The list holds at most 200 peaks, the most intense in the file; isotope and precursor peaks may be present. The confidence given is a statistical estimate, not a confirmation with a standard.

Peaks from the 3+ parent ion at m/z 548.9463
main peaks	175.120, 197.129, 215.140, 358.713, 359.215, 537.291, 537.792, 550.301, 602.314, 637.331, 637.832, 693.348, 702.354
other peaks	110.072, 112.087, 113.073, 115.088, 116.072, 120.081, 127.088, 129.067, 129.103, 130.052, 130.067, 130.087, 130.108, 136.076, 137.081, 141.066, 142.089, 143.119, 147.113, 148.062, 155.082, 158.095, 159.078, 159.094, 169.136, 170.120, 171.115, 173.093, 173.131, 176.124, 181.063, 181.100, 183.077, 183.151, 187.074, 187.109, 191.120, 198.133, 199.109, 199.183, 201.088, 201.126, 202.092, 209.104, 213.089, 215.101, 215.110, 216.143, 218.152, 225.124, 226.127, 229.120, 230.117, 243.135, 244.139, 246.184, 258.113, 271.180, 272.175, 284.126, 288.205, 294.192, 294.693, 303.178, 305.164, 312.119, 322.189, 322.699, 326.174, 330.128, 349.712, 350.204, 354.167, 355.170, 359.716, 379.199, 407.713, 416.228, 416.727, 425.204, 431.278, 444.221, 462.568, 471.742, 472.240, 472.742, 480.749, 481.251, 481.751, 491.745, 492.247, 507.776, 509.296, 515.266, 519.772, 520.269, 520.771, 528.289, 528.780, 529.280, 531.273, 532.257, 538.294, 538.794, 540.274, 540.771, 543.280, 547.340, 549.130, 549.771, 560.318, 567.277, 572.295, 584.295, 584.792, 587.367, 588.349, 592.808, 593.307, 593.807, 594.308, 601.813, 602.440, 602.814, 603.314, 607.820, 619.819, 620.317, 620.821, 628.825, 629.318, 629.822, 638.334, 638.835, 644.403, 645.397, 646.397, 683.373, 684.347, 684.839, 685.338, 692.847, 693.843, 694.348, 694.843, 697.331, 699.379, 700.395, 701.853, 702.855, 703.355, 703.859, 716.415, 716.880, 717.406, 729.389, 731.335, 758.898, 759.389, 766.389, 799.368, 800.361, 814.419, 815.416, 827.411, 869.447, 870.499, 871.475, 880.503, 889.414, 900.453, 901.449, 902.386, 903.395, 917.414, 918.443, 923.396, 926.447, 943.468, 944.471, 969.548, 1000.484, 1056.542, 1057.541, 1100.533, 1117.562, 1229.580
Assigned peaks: 175.12 is y1; 303.18 is y2; 431.28 is y3; 294.19 is y4++; 716.42 is y5; 358.71 is y5++; 416.23 is y6++; 480.75 is y7++; 537.29 is y8++; 601.81 is y9++; 637.33 is y10++; 701.85 is y11++; 243.14 is b2; 158.10 is y1-NH3; 349.71 is y5-H2O++; 350.20 is y5-NH3++; 814.42 is y6-NH3; 407.71 is y6-NH3++; 943.47 is y7-NH3; 471.74 is y7-H2O++; 472.24 is y7-NH3++; 1056.54 is y8-NH3; 528.29 is y8-H2O++; 528.78 is y8-NH3++; 592.81 is y9-H2O++; 692.85 is y11-H2O++; 225.12 is b2-H2O; 354.17 is b3-H2O; 425.20 is b4-H2O; 215.14 is a2; 312.12 is int(EAE-H2O); 330.13 is int(EAE); 112.09 is Imm-R-NH3; 176.12 is y1 M+1; 216.14 is a2 M+1; 226.13 is b2-H2O M+1; 244.14 is b2 M+1; 294.69 is y4++ M+1; 355.17 is b3-H2O M+1; 359.22 is y5++ M+1; 359.72 is y5++ M+2; 416.73 is y6++ M+1; 472.74 is y7-NH3++ M+1; 481.25 is y7++ M+1; 481.75 is y7++ M+2; 529.28 is y8-NH3++ M+1; 815.42 is y6-NH3 M+1
Proposed sequence: ELEAELEDERKQR
Reliability: high
Elemental formula: C67H113N21O27
Calculated monoisotopic mass: 1643.8115 Da
Error: +3.4 ppm
Explained intensity: 31%
Bonds covered: 11 of 12
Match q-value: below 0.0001
Protein's organism: Homo sapiens
Precursor neutral mass: 1643.817 Da

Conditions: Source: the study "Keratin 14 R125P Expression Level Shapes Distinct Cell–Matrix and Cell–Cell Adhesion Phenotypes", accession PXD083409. The sample analysed here came from Homo sapiens. The sample was digested using trypsin. Run on Q Exactive HF.